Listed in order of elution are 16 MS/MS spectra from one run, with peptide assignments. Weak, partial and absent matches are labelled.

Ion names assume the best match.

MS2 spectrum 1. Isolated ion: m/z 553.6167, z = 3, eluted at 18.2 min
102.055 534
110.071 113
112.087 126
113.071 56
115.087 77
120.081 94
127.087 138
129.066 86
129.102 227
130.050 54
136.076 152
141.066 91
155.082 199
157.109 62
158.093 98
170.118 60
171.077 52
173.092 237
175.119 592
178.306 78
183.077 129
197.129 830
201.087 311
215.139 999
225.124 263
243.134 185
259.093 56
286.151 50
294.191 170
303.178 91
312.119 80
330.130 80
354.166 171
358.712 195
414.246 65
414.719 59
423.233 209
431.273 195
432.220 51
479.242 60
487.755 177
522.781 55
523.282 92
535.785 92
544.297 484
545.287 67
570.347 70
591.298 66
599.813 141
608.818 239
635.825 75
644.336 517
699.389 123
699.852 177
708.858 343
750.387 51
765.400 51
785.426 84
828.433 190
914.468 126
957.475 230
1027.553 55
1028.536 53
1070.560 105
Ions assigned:
175.119 → y1
303.178 → y2
431.273 → y3
294.191 → y4^2
358.712 → y5^2
423.233 → y6^2
487.755 → y7^2
544.297 → y8^2
608.818 → y9^2
644.336 → y10^2
708.858 → y11^2
765.400 → y12^2
243.134 → b2
157.109 → y1-H2O
158.093 → y1-NH3
286.151 → y2-NH3
414.246 → y3-NH3
570.347 → y4-NH3
699.389 → y5-NH3
828.433 → y6-NH3
414.719 → y6-NH3^2
957.475 → y7-NH3
479.242 → y7-NH3^2
1070.560 → y8-NH3
535.785 → y8-NH3^2
599.813 → y9-H2O^2
635.825 → y10-NH3^2
699.852 → y11-H2O^2
225.124 → b2-H2O
354.166 → b3-H2O
102.055 → a1
215.139 → a2
173.092 → int EA-CO
183.077 → int EA-H2O
201.087 → int EA
259.093 → int EE
312.119 → int EAE-H2O
330.130 → int EAE
112.087 → imm(R-NH3)
Match: ELEAELEEERKQR (confident, 99%)
Cleavages seen: 12 of 12

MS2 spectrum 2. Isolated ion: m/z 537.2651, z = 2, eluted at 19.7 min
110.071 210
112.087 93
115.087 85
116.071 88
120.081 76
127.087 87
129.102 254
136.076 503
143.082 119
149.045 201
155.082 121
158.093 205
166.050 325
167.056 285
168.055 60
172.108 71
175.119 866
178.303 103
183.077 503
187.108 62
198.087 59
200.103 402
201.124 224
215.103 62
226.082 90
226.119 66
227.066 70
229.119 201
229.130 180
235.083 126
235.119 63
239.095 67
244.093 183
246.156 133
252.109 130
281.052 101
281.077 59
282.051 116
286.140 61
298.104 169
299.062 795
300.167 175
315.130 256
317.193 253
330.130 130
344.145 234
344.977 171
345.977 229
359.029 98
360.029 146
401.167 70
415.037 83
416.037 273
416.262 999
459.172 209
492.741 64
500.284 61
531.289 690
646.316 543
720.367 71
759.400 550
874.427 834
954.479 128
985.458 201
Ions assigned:
175.119 → y1
246.156 → y2
317.193 → y3
416.262 → y4
531.289 → y5
646.316 → y6
759.400 → y7
874.427 → y8
200.103 → b2
315.130 → b3
158.093 → y1-NH3
229.130 → y2-NH3
300.167 → y3-NH3
985.458 → y9-NH3
492.741 → y9-H2O^2
183.077 → b2-NH3
298.104 → b3-NH3
172.108 → a2
115.087 → int AA-CO
143.082 → int AA
187.108 → int DV-CO
201.124 → int DL-CO
215.103 → int DV
229.119 → int DL
244.093 → int QD
286.140 → int DVA
330.130 → int DDV
344.145 → int DLD
401.167 → int DDVA
459.172 → int DLDD
112.087 → imm(R-NH3)
Match: AQDLDDVAAR (confident, 99%)
Cleavages seen: 8 of 9; Organism: Scylla paramamosain

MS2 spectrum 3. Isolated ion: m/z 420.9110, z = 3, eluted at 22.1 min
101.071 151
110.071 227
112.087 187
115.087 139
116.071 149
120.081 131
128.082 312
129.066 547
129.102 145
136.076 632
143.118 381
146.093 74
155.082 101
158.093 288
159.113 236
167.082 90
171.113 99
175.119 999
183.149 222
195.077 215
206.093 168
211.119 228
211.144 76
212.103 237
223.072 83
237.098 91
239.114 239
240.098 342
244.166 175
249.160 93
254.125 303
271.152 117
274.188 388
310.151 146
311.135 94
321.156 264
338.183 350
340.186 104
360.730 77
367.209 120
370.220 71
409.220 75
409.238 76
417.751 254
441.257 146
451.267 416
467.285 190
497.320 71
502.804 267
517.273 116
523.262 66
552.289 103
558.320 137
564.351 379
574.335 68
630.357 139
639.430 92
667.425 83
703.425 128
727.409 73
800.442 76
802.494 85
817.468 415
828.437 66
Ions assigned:
175.119 → y1
338.183 → y2
451.267 → y3
564.351 → y4
360.730 → y5^2
417.751 → y6^2
467.285 → y7^2
502.804 → y8^2
158.093 → y1-NH3
321.156 → y2-NH3
703.425 → y5-NH3
817.468 → y6-NH3
409.238 → y6-NH3^2
558.320 → y9-NH3^2
239.114 → b2-H2O
240.098 → b2-NH3
310.151 → b3-H2O
311.135 → b3-NH3
409.220 → b4-H2O
523.262 → b5-H2O
340.186 → b6-H2O^2
101.071 → a1
143.118 → int AV-CO
171.113 → int AV
271.152 → int NR
370.220 → int VNR
441.257 → int AVNR
497.320 → int NRLL
112.087 → imm(R-NH3)
136.076 → imm(Y)
Match: QQAVNRLLYR (confident, 99%)
Cleavages seen: 8 of 9

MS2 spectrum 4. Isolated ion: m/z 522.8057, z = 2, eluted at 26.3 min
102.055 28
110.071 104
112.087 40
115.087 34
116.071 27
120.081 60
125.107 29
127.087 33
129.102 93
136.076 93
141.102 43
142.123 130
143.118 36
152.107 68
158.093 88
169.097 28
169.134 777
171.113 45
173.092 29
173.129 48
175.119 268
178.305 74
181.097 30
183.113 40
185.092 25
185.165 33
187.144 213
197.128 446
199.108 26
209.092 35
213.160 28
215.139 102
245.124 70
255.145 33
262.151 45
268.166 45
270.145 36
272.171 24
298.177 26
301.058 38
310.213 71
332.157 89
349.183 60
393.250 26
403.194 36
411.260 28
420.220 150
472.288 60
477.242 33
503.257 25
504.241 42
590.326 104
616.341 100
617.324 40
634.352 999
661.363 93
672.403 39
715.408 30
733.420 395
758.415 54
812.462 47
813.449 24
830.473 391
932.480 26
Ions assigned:
175.119 → y1
262.151 → y2
349.183 → y3
420.220 → y4
634.352 → y6
733.420 → y7
830.473 → y8
215.139 → b2
411.260 → b4
158.093 → y1-NH3
245.124 → y2-NH3
332.157 → y3-NH3
403.194 → y4-NH3
503.257 → y5-H2O
504.241 → y5-NH3
616.341 → y6-H2O
617.324 → y6-NH3
715.408 → y7-H2O
812.462 → y8-H2O
813.449 → y8-NH3
197.128 → b2-H2O
393.250 → b4-H2O
187.144 → a2
171.113 → int TP-CO
173.092 → int TA
181.097 → int TP-H2O
185.165 → int VL-CO
199.108 → int TP
213.160 → int VL
298.177 → int TPV
310.213 → int PVL
112.087 → imm(R-NH3)
Match: LTPVLTASSR (confident, 99%)
Cleavages seen: 7 of 9

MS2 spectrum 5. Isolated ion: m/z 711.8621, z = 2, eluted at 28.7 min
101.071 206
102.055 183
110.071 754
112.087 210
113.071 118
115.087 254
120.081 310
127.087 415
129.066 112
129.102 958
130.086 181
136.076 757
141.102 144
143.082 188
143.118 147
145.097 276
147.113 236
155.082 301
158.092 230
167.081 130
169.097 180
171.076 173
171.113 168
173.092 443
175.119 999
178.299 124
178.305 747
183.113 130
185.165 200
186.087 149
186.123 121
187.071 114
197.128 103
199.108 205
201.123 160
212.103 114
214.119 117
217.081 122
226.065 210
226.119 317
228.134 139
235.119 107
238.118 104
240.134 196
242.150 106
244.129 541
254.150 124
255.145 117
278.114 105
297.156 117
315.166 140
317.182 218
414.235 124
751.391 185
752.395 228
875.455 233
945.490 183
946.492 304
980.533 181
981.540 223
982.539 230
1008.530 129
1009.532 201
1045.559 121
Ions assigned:
175.119 → y1
173.092 → b2
244.129 → b3
315.166 → b4
414.235 → b5
158.092 → y1-NH3
945.490 → y9-CH4SO
155.082 → b2-H2O
226.119 → b3-H2O
297.156 → b4-H2O
145.097 → a2
214.119 → int AAA
228.134 → int VAG
242.150 → int AAV
101.071 → imm(Q)
112.087 → imm(R-NH3)
120.081 → imm(F)
Match: TAAAVAGQFGVM[+15.9949]QR (fairly confident, 90%)
Cleavages seen: 5 of 13

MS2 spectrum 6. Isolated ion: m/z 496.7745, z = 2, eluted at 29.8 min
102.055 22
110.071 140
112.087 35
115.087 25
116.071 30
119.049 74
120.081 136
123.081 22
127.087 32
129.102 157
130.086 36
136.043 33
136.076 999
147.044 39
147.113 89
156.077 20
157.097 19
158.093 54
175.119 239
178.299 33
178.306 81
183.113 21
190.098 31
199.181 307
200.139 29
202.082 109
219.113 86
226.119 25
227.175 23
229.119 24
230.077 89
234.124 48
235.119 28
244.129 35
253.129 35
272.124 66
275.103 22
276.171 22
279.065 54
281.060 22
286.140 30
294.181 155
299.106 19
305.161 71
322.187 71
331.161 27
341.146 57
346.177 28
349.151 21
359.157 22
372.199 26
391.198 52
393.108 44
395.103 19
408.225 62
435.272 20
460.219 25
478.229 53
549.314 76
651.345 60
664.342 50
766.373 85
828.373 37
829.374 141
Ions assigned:
175.119 → y1
391.198 → y3
651.345 → y5
766.373 → y6
227.175 → b2
158.093 → y1-NH3
244.129 → y4-NH3^2
199.181 → a2
102.055 → imm(E)
112.087 → imm(R-NH3)
120.081 → imm(F)
Match: LLDFLESR (leaning, 65%)

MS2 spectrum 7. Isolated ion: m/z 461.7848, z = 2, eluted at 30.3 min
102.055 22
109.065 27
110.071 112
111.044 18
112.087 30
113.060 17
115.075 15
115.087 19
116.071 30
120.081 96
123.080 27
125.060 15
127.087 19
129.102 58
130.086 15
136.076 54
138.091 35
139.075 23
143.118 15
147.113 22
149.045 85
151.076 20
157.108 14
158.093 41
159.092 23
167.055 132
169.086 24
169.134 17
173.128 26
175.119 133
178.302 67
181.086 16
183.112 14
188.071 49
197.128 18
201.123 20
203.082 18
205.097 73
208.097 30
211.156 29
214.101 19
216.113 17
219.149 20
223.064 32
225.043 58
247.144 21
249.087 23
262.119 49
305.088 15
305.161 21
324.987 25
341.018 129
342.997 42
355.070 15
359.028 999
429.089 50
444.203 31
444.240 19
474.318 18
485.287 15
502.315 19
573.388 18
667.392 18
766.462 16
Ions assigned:
175.119 → y1
667.392 → y5
766.462 → y6
502.315 → b4
157.108 → y1-H2O
158.093 → y1-NH3
305.161 → y2-NH3
485.287 → b4-NH3
474.318 → a4
112.087 → imm(R-NH3)
120.081 → imm(F)
Match: RVFVVFR (fairly confident, 90%)
Cleavages seen: 4 of 6; Organism: Scylla paramamosain

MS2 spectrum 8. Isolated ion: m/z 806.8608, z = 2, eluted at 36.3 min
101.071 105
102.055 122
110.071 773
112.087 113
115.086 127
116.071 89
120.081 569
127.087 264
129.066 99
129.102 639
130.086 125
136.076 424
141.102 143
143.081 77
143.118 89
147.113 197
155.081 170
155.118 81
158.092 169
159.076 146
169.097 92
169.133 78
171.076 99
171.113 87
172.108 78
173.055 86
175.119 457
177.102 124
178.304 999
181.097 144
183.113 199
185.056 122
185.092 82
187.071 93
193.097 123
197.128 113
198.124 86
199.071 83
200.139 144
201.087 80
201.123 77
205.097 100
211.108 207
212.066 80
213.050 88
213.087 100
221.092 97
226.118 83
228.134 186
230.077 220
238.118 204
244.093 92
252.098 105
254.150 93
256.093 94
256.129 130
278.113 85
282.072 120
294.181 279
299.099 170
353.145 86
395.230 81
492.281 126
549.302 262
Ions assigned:
147.113 → y1
294.181 → y2
395.230 → y3
492.281 → y4
549.302 → y5
228.134 → b2
129.102 → y1-H2O
130.086 → y1-NH3
211.108 → b2-NH3
200.139 → a2
102.055 → imm(E)
120.081 → imm(F)
Match: INDSAEGFDDGPTFK (fairly confident, 90%)
Cleavages seen: 6 of 14; Organism: Scylla paramamosain

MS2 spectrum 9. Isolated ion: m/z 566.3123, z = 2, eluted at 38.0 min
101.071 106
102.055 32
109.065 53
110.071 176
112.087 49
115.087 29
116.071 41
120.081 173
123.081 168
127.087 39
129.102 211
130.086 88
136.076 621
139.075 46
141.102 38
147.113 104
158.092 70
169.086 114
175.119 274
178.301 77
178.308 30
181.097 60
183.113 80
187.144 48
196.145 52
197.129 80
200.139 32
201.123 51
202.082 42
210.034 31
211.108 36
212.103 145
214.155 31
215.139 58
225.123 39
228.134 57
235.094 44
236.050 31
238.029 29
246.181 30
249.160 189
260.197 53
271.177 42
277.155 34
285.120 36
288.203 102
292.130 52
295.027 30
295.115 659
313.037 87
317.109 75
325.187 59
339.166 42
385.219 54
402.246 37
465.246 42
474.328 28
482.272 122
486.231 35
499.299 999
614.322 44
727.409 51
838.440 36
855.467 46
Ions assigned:
175.119 → y1
288.203 → y2
402.246 → y3
499.299 → y4
614.322 → y5
727.409 → y6
855.467 → y7
277.155 → b2
158.092 → y1-NH3
271.177 → y2-NH3
385.219 → y3-NH3
482.272 → y4-NH3
838.440 → y7-NH3
249.160 → a2
200.139 → int NL-CO
212.103 → int PN
228.134 → int NL
292.130 → int YQ
325.187 → int PNL
101.071 → imm(Q)
112.087 → imm(R-NH3)
136.076 → imm(Y)
Match: LYQLDPNLR (confident, 99%)
Cleavages seen: 7 of 8; Organism: Scylla paramamosain

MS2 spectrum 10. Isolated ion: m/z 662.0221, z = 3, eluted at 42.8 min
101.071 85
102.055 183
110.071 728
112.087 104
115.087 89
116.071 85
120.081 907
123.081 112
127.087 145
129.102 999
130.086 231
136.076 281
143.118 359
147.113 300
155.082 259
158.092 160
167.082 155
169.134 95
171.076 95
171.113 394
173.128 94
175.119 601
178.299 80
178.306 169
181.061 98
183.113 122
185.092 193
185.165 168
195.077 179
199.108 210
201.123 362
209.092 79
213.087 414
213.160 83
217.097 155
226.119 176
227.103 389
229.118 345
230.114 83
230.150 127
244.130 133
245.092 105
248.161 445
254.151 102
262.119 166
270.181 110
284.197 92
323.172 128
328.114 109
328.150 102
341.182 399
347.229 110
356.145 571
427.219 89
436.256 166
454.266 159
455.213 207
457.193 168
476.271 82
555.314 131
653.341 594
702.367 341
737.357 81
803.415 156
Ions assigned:
147.113 → y1
248.161 → y2
347.229 → y3
476.271 → y4
702.367 → y6
803.415 → y7
171.113 → b2
284.197 → b3
129.102 → y1-H2O
130.086 → y1-NH3
230.150 → y2-H2O
116.071 → y2-NH3^2
143.118 → a2
102.055 → imm(E)
Match: LGIVETDPDKLTPEEVTK (fairly confident, 90%)
Cleavages seen: 8 of 17; Organism: Scylla paramamosain

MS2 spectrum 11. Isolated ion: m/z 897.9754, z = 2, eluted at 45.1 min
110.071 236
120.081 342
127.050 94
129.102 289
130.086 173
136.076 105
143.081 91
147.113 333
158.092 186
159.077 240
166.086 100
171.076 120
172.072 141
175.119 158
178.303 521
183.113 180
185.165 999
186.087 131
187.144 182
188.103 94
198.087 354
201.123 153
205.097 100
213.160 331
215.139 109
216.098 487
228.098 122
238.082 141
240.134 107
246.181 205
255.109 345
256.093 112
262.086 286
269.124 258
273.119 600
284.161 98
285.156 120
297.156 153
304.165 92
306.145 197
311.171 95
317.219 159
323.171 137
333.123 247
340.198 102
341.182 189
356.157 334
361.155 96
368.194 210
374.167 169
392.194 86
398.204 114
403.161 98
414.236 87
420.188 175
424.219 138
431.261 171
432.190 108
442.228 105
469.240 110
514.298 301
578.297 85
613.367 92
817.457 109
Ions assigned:
147.113 → y1
246.181 → y2
317.219 → y3
431.261 → y4
578.297 → y5
213.160 → b2
129.102 → y1-H2O
130.086 → y1-NH3
414.236 → y4-NH3
514.298 → y5-CH4SO
613.367 → y6-CH4SO
817.457 → y8-CH4SO
185.165 → a2
255.109 → int TGN-H2O
273.119 → int TGN
285.156 → int NAV
304.165 → int GFV
306.145 → int TGF
333.123 → int M[+15.9949]NA
361.155 → int VM[+15.9949]N
374.167 → int TGNT
420.188 → int NTGF
432.190 → int VM[+15.9949]NA
120.081 → imm(F)
Match: LVTGNTLNTGFVM[+15.9949]NAVK (fairly confident, 90%)
Cleavages seen: 6 of 16; Organism: Scylla paramamosain

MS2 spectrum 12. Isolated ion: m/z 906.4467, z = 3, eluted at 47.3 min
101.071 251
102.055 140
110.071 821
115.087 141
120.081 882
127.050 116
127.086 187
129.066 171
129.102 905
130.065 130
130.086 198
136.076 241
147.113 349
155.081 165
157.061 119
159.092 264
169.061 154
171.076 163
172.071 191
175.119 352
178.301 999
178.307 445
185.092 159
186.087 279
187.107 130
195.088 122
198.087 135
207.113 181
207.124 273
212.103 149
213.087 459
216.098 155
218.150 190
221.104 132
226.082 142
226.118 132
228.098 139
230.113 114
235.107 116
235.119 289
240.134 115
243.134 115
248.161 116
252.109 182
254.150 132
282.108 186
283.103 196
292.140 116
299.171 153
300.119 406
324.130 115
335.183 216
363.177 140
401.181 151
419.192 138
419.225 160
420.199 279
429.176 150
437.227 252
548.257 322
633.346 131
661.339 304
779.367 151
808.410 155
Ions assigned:
147.113 → y1
218.150 → y2
129.066 → b2
226.118 → b3
363.177 → b4
420.199 → b5
548.257 → b6
661.339 → b7
808.410 → b8
129.102 → y1-H2O
130.086 → y1-NH3
101.071 → a2
335.183 → a4
633.346 → a7
186.087 → int GAG
198.087 → int SGA-H2O
216.098 → int SGA
282.108 → int PDS-H2O
292.140 → int GPH
299.171 → int GQL
300.119 → int PDS
110.071 → imm(H)
120.081 → imm(F)
159.092 → imm(W)
Match: AGPHGQLFKPDSFVFGQSGAGNNWAK (fairly confident, 90%)
Cleavages seen: 9 of 25

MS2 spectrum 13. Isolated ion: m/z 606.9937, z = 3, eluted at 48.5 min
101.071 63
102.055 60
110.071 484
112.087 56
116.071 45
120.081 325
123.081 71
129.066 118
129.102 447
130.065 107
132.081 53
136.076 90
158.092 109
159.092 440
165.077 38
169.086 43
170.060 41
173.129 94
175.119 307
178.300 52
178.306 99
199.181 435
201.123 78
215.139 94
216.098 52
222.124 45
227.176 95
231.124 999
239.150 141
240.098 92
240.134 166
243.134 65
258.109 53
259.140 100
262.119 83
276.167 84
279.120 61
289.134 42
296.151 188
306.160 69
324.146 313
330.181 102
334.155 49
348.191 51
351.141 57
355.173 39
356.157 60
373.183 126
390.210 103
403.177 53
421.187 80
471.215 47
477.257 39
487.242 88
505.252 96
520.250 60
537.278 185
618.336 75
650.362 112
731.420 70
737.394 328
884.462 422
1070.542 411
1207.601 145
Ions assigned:
175.119 → y1
276.167 → y2
390.210 → y3
537.278 → y4
650.362 → y5
737.394 → y6
884.462 → y7
1070.542 → y8
1207.601 → y9
227.176 → b2
158.092 → y1-NH3
259.140 → y2-NH3
373.183 → y3-NH3
520.250 → y4-NH3
731.420 → b6-H2O
199.181 → a2
173.129 → int SL-CO
201.123 → int SL
215.139 → int LE-CO
216.098 → int NT
240.098 → int EQ-H2O
243.134 → int LE
258.109 → int EQ
262.119 → int FN
296.151 → int HW-CO
306.160 → int WF-CO
324.146 → int HW
330.181 → int FSL-H2O
334.155 → int WF
348.191 → int FSL
403.177 → int WFS-H2O
421.187 → int WFS
471.215 → int HWF
101.071 → imm(Q)
102.055 → imm(E)
110.071 → imm(H)
112.087 → imm(R-NH3)
120.081 → imm(F)
159.092 → imm(W)
Match: LLEQKHWFSLFNTR (confident, 99%)
Cleavages seen: 10 of 13

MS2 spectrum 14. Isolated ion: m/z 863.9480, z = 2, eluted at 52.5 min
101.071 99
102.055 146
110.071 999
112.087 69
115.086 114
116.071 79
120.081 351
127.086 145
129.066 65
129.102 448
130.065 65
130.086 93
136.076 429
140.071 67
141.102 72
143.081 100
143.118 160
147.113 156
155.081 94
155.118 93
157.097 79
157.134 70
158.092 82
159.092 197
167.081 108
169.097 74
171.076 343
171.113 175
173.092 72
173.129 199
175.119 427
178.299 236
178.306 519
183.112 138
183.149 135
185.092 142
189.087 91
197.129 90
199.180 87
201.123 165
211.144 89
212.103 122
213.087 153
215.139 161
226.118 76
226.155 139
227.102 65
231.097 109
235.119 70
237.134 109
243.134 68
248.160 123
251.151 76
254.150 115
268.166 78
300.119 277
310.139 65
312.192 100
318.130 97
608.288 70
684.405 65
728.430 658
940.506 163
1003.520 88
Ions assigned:
175.119 → y1
728.430 → y6
940.506 → y8
189.087 → b2
318.130 → b3
158.092 → y1-NH3
171.076 → b2-H2O
300.119 → b3-H2O
310.139 → int PDP
312.192 → int PIT
102.055 → imm(E)
112.087 → imm(R-NH3)
Match: STELLAGDPDPITLER (fairly confident, 90%)
Cleavages seen: 5 of 15; Organism: Scylla paramamosain

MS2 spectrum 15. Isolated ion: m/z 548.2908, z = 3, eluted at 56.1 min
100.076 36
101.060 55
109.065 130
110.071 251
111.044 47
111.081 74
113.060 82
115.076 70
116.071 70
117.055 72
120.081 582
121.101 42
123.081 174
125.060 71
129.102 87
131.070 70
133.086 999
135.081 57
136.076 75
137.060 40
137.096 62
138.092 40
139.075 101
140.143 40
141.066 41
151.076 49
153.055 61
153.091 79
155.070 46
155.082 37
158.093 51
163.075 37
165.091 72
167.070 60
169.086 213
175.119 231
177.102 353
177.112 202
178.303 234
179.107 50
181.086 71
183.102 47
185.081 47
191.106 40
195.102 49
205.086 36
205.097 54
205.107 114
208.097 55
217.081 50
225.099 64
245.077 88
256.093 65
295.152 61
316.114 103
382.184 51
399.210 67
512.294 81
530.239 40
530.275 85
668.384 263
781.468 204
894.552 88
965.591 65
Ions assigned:
175.119 → y1
399.210 → y3
512.294 → y4
668.384 → y6
781.468 → y7
894.552 → y8
965.591 → y9
205.097 → b2
158.093 → y1-NH3
295.152 → y2-NH3
382.184 → y3-NH3
177.102 → a2
316.114 → int DEA
110.071 → imm(H)
120.081 → imm(F)
Match: GFGTDEAAIIGVLSHR (confident, 99%)
Cleavages seen: 8 of 15; Organism: Scylla paramamosain

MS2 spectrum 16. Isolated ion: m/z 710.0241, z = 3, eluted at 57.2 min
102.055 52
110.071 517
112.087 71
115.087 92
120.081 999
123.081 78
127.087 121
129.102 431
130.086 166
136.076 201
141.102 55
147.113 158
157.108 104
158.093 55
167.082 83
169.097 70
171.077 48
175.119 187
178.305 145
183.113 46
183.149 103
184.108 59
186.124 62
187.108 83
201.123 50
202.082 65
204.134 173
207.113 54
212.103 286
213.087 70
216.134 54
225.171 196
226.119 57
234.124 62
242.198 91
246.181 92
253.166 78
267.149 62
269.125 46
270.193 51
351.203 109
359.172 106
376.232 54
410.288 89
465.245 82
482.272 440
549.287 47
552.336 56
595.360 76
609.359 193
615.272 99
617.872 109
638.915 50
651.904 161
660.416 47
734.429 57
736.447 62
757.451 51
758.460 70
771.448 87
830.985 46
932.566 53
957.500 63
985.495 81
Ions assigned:
147.113 → y1
246.181 → y2
549.287 → y5
615.272 → b5
985.495 → b9
129.102 → y1-H2O
130.086 → y1-NH3
187.108 → a2
957.500 → a9
102.055 → imm(E)
112.087 → imm(R-NH3)
120.081 → imm(F)
Match: VDDERIISGVSNFFSTDVK (fairly confident, 90%)
Cleavages seen: 5 of 18; Organism: Scylla paramamosain

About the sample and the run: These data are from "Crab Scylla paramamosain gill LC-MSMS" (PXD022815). Sample source (organism): Scylla paramamosain. The peptides come from proteins digested with trypsin. Instrument = Orbitrap Fusion Lumos; fragmentation = HCD.